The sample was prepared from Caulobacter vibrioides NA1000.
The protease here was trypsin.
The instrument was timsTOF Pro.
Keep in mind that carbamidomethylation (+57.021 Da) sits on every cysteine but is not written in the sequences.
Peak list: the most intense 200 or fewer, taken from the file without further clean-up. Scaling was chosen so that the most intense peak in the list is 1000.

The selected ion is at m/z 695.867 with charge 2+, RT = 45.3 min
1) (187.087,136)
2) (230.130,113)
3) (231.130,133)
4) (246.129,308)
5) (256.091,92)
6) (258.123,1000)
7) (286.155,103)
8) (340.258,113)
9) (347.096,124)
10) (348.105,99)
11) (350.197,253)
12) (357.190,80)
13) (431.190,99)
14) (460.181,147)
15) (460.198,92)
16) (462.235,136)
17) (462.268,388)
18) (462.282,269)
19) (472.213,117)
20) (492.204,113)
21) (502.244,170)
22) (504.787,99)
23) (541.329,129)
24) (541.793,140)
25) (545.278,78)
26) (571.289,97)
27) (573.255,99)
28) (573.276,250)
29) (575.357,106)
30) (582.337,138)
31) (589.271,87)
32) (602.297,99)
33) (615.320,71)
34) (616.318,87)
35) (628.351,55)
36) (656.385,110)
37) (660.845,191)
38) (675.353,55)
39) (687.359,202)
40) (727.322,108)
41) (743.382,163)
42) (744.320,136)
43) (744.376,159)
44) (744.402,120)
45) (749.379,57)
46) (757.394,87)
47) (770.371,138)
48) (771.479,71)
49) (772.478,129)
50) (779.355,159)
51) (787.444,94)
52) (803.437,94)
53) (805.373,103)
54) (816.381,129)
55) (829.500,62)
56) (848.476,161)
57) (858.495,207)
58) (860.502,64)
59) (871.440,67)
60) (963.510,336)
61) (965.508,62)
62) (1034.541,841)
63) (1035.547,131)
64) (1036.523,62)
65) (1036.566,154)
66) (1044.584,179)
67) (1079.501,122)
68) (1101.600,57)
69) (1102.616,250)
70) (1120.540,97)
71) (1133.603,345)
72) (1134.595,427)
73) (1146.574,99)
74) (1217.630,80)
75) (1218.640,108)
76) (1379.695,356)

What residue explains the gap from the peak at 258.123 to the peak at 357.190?
For a gap of 99.067, the match is valine (V), with residue mass 99.068.

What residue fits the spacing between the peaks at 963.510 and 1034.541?
The spacing comes out at 71.031. That corresponds to alanine (A), residue mass 71.037.

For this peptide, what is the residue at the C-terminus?
Lysine (K).

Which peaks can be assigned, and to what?
y4 462.268 | y5 +L 575.357 | y7 +CL 848.476 | y8 +D 963.510 | y9 +A 1034.541 | y10 +V 1133.603 | b2 +AW 258.123 | b3 +V 357.190 | b7 816.381 | a2 230.130 | precursor-NH3++ 687.359 | int(LLL) 340.258 | y9 13C 1035.547

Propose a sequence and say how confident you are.
AWVADCLLLMAK
Confidence in the match: high, 99%

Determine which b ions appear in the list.
b2, b3 and b7.